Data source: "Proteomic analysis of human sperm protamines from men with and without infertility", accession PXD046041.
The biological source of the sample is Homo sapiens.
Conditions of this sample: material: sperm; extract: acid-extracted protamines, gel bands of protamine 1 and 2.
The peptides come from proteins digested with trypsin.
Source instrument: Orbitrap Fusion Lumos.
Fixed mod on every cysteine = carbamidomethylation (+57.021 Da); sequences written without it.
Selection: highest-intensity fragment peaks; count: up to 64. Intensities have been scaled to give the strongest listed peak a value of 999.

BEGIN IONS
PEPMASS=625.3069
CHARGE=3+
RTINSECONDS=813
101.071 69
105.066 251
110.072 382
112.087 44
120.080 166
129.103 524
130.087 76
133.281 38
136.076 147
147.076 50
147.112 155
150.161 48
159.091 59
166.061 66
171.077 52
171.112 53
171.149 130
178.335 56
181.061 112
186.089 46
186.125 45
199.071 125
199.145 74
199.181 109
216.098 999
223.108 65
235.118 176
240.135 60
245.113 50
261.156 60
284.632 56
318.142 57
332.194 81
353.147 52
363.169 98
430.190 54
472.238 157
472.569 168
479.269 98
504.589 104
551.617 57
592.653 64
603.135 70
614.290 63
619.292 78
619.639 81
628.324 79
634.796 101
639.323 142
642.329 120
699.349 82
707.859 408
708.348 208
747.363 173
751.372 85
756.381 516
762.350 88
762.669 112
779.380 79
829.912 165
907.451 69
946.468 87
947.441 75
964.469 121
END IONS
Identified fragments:
ion	m/z
y1 +K	147.11
y3 +GQ	332.19
y4 +F	479.27
y4 2+	240.14
y5 +Y	642.33
y6 +H	779.38
y7 +Q	907.45
y8 +G	964.47
y11 2+ +GQK	639.32
y12 2+ +H	707.86
y13 2+ +P	756.38
y13 3+	504.59
y14 2+ +F	829.91
b2 +SQ	216.10
b3 +F	363.17
y1-H2O	129.10
y1-NH3	130.09
y6-NH3	762.35
y8-NH3	947.44
y12-NH3 2+	699.35
b2-NH3	199.07
prec-NH3 3+	619.64
int GQ	186.09
int KG	186.13
int PH	235.12
imm(Q)	101.07
imm(H)	110.07
imm(F)	120.08
imm(Y)	136.08
Best candidate: SQFPHGQKGQHYFGQK - 99%
Modified residues: none
Chemical formula: C85H120N26O23
Calculated monoisotopic mass: 1872.9020 Da
Mass error: -1.6 ppm
Bond coverage: 11 of 15
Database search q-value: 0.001
Protein match: Semenogelin-2 (SEMG2, Q02383)
Neutral mass: 1872.899 Da
Residues whose order the peaks leave open: S1-Q2, G6-K8, G14-Q15